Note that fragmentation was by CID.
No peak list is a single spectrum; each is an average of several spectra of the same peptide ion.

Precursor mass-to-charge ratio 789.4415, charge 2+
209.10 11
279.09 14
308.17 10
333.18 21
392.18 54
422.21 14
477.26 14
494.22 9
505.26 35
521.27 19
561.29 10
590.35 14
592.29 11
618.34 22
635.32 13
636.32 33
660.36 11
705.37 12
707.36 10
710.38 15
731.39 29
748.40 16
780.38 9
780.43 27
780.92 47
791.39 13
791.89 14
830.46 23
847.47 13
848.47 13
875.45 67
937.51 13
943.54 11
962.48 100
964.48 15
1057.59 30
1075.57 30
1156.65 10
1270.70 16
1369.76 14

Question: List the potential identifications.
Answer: HAVNVNLVAVIDGTR
Estimated probability: 0.99

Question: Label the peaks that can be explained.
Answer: 780.92 p-NH3(2+); 1057.59 y_10; 731.39 y_7; 780.43 p-H2O(2+); 830.46 y_8; 333.18 y_3; 521.27 b_5; 748.40 b_7; 1270.70 y_12; 1369.76 y_13; 422.21 b_4; 635.32 b_6; 848.47 b_8 M+1; 847.47 b_8; 943.54 y_9; 660.36 y_6; 209.10 b_2; 1156.65 y_11; 561.29 y_5; 308.17 b_3

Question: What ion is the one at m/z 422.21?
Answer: That peak, m/z 422.21, is b_4: the first 4 residues (HAVN), charge 1+.

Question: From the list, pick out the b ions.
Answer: b2, b3, b4, b5, b6, b7 and b8.